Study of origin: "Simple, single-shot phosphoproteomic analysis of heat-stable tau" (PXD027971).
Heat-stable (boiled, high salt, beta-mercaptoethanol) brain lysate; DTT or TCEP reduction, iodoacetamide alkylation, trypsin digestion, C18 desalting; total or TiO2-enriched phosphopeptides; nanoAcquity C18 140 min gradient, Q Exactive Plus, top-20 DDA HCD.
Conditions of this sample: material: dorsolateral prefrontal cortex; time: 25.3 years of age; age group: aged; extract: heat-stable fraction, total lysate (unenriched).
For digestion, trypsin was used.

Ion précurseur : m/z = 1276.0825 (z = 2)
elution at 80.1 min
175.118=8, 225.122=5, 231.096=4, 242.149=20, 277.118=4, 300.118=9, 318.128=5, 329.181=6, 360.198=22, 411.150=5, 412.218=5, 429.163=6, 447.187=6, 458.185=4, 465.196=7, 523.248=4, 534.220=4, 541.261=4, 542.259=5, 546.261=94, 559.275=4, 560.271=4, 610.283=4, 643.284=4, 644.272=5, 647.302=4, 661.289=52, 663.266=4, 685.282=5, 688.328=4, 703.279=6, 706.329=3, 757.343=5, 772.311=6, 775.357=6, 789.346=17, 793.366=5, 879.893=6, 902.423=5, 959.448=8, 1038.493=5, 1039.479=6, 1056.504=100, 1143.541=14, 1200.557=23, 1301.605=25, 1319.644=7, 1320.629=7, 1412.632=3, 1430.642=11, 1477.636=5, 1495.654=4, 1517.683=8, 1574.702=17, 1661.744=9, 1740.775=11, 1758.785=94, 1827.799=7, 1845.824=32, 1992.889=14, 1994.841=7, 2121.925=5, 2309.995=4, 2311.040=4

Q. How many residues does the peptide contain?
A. Peptide length = 25 residues.

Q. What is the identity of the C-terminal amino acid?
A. Arginine (R).

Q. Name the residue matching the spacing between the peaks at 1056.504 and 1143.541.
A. The separation is 87.037, consistent with serine (S) at residue mass 87.032.

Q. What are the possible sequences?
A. LQSTEFSPSGSETGSPGLQN[+0.9840]GEGQR (99%)

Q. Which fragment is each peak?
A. 175.118 [y1] | 225.122 [b2-NH3] | 231.096 [TE internal] | 242.149 [b2] | 277.118 [EF internal] | 300.118 [STE-H2O internal] | 318.128 [STE internal] | 329.181 [b3] | 360.198 [y3] | 412.218 [b4-H2O] | 458.185 [PSGSE internal] | 465.196 [STEF internal] | 541.261 [b5-H2O] | 546.261 [y5] | 559.275 [b5] | 643.284 [y6-H2O] | 661.289 [y6] | 688.328 [b6-H2O] | 706.329 [b6] | 772.311 [y7-NH3] | 775.357 [b7-H2O] | 789.346 [y7] | 793.366 [b7] | 879.893 [y18++] | 902.423 [y8] | 959.448 [y9] | 1038.493 [y10-H2O] | 1039.479 [y10-NH3] | 1056.504 [y10] | 1143.541 [y11] | 1200.557 [y12] | 1301.605 [y13] | 1412.632 [y14-H2O] | 1430.642 [y14] | 1477.636 [b15-H2O] | 1495.654 [b15] | 1517.683 [y15] | 1574.702 [y16] | 1661.744 [y17] | 1740.775 [y18-H2O] | 1758.785 [y18] | 1827.799 [y19-H2O] | 1845.824 [y19] | 1992.889 [y20] | 2121.925 [y21] | 2309.995 [y23]